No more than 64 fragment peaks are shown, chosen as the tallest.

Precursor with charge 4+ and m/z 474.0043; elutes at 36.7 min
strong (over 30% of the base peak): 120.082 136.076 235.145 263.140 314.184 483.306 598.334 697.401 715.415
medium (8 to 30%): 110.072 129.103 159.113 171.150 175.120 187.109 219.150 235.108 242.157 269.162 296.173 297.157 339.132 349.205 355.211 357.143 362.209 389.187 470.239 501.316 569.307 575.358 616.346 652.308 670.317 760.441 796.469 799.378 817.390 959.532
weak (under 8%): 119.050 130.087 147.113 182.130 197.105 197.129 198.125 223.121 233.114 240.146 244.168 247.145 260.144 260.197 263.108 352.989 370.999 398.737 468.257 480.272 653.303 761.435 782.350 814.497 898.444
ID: KANPGSDFVYVVDTRPK (99%)
PTMs: none
Precursor mass error: +4.7 ppm
Matched intensity: 78%
Bonds covered: 9 of 16
Species: Homo sapiens
Precursor neutral mass: 1891.988 Da
Explained peaks: 235.15 -> int VY-CO; 136.08 -> imm(Y); 697.40 -> y6-H2O; 483.31 -> y4-H2O; 598.33 -> y5-H2O; 120.08 -> imm(F); 314.18 -> b3; 263.14 -> int VY; 715.42 -> y6; 129.10 -> y1-H2O; 297.16 -> b3-NH3; 670.32 -> b7; 796.47 -> y7-H2O; 799.38 -> b8-H2O; 357.14 -> int PGSD; 349.21 -> y6-H2O++; 501.32 -> y4; 817.39 -> b8; 355.21 -> int TRP; 616.35 -> y5; 219.15 -> int FV-CO; 652.31 -> b7-H2O; 470.24 -> int DTRP; 296.17 -> b3-H2O; 362.21 -> int VYV; 242.16 -> y4-H2O++; 959.53 -> y8-H2O; 244.17 -> y2; 247.15 -> int FV; 898.44 -> b9-H2O; 480.27 -> y8-H2O++; 130.09 -> y1-NH3; 147.11 -> y1; 468.26 -> b5; 398.74 -> y7-H2O++; 182.13 -> b2-H2O

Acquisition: Source organism: Homo sapiens. Enzymatic digestion was performed using trypsin. Fragmentation: HCD.